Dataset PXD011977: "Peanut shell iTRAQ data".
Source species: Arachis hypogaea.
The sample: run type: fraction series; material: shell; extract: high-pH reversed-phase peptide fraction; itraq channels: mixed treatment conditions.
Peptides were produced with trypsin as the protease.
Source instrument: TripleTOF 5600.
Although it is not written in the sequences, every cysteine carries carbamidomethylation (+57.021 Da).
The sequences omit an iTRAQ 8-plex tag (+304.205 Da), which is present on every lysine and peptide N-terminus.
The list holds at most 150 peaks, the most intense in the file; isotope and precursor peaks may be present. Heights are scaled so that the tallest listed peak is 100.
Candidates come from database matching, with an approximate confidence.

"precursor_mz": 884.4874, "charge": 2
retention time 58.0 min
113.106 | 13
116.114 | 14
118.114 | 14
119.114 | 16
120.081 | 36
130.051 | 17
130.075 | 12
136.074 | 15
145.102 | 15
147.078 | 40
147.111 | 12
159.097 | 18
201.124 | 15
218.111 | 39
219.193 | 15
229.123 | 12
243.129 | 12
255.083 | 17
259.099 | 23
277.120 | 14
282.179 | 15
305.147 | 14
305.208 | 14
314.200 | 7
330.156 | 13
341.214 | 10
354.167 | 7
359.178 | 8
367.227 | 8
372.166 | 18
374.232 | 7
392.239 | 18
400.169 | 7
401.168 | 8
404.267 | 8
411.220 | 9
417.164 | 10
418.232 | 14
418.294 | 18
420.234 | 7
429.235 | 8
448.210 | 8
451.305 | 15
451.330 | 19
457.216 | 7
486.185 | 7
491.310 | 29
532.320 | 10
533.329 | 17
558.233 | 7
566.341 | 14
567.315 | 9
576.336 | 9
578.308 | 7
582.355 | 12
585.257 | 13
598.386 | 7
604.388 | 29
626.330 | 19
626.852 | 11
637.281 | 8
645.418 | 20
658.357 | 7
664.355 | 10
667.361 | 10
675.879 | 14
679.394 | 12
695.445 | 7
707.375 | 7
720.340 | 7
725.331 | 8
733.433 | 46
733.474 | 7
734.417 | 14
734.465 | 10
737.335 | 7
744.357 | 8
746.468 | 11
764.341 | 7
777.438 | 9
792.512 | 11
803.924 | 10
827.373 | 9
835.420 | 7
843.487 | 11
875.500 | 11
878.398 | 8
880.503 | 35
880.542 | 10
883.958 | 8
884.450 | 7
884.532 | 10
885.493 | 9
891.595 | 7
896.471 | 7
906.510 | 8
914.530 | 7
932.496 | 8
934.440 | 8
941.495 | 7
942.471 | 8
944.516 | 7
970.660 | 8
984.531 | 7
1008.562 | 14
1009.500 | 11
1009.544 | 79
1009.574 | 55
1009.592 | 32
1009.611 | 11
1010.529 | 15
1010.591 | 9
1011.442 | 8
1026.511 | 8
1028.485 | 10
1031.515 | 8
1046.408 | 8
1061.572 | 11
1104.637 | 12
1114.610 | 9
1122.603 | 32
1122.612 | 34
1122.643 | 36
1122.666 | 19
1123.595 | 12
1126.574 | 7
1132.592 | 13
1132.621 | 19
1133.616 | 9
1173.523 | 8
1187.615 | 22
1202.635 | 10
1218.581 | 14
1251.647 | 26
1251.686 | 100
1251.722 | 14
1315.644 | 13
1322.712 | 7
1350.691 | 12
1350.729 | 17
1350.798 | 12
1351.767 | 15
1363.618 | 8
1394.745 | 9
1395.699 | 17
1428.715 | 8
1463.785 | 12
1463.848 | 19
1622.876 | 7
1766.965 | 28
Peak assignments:
1251.686 → b8
1009.544 → b6
733.433 → b4
147.078 → y1
218.111 → y2
1122.643 → b7
880.503 → b5
604.388 → b3
491.310 → b2
1463.848 → b10
392.239 → b1
1350.729 → b9
130.051 → y1-NH3
119.114 → reporter ion
305.208 → cleaved tag
118.114 → reporter ion
418.232 → y4
305.147 → y3
116.114 → reporter ion
113.106 → reporter ion
1104.637 → b7-H2O
875.500 → precursor-H2O++
429.235 → internal-EVLS
Shortlist:
1) SVLEFEIEVLSAQ (high, 99%)
PTMs: only the fixed ones; Chemical formula: C73[13C]7H130N17[15N]O26; Precursor mass error: -0.4 ppm; Share of listed intensity explained: 29%; Bond coverage: 12 of 12; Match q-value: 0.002